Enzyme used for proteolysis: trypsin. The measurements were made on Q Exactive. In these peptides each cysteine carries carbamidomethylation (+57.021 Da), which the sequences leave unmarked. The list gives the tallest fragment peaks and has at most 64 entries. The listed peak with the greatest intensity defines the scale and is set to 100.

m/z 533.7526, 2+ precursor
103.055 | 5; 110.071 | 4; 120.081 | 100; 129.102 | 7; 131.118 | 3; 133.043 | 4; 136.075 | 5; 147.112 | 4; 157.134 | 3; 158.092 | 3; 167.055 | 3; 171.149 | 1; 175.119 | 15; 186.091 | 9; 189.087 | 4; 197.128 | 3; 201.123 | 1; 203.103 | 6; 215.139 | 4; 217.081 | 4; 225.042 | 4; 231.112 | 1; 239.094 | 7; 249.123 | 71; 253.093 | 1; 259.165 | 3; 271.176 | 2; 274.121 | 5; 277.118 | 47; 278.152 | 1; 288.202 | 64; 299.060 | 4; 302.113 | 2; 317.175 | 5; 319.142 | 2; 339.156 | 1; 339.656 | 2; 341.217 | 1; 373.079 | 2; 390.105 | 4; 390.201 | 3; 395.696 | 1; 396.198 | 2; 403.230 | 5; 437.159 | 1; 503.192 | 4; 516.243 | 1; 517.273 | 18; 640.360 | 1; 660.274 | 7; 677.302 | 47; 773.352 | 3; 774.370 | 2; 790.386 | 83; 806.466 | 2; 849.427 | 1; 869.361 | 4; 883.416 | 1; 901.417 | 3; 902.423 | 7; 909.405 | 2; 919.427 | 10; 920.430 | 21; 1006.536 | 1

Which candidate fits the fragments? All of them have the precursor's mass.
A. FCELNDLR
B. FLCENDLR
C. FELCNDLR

Pick C, FELCNDLR. Series b and y, matched ions: 5 for A, 5 for B and 11 for C.

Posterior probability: 99%
Marked peaks:
m/z 175.119: y1+
m/z 288.202: y2+
m/z 403.230: y3+
m/z 517.273: y4+
m/z 677.302: y5+
m/z 339.156: y5++
m/z 790.386: y6+
m/z 395.696: y6++
m/z 919.427: y7+
m/z 277.118: b2+
m/z 390.201: b3+
m/z 158.092: y1-NH3+
m/z 271.176: y2-NH3+
m/z 660.274: y5-NH3+
m/z 773.352: y6-NH3+
m/z 901.417: y7-H2O+
m/z 249.123: a2+
m/z 274.121: int(LC)
m/z 390.105: int(CND)
m/z 503.192: int(LCND)
m/z 120.081: F immonium
m/z 133.043: C(cam) immonium